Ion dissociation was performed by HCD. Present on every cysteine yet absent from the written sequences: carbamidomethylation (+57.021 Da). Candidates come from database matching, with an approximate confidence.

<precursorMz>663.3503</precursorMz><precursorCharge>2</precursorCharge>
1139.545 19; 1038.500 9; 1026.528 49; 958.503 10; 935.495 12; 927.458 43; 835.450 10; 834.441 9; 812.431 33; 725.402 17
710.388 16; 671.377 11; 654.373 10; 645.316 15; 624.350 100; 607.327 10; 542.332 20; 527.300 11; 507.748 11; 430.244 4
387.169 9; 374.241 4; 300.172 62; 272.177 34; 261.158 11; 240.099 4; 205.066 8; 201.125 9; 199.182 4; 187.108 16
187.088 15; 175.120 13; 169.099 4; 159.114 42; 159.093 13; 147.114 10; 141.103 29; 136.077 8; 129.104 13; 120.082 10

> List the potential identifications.
* LWVDSTPPPGTR (prob. 99%)

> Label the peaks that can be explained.
y1+ = 175.120 | y4+ = 430.244 | y5+ = 527.300 | y6+ = 624.350 | y7+ = 725.402 | y8+ = 812.431 | y9+ = 927.458 | y10+ = 1026.528 | b2+ = 300.172 | y6-NH3+ = 607.327 | a2+ = 272.177 | imm(W) = 159.093

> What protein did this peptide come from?
Cellular tumor antigen p53 (TP53, P04637), residues 145 to 156.

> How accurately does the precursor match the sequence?
The theoretical m/z is 663.3461, which gives an error of +6.4 ppm.

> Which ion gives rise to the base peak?
Ion: y6+. m/z: 624.350. Corresponds to the last 6 residues (PPPGTR), charge 1+.

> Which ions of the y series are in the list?
y1, y4, y5, y6, y7, y8, y9 and y10.